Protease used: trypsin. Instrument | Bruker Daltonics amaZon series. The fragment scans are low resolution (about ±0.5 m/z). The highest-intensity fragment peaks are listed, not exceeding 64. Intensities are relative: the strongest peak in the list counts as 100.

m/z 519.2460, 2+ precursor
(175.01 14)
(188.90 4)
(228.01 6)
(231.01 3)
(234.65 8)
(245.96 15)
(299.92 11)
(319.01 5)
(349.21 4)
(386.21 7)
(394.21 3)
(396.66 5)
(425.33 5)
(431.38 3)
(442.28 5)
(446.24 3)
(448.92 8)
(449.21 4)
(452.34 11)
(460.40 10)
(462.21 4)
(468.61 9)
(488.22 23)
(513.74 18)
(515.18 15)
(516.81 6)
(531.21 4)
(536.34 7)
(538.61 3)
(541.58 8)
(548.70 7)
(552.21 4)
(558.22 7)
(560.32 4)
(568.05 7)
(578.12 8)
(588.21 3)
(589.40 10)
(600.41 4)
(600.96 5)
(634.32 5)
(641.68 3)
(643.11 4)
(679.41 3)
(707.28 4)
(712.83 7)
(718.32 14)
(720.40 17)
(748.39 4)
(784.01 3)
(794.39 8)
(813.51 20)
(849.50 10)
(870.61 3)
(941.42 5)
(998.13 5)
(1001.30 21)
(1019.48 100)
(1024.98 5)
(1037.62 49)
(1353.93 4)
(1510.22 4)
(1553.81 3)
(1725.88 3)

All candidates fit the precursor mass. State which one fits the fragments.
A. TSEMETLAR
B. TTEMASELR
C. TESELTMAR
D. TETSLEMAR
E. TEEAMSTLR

Answer: A
b and y ions matched: 13 for A, 2 for B, 6 for C, 4 for D and 4 for E.

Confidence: 0.99
Interpreted peaks: 720.40 y6 | 245.96 y2 | 175.01 y1 | 299.92 b3-H2O | 589.40 y5 | 460.40 y4 | 849.50 y7 | 468.61 y8++ | 578.12 b5 | 228.01 y2-H2O | 425.33 y7++ | 442.28 y4-H2O | 560.32 b5-H2O | 188.90 b2 | 449.21 b4 | 679.41 b6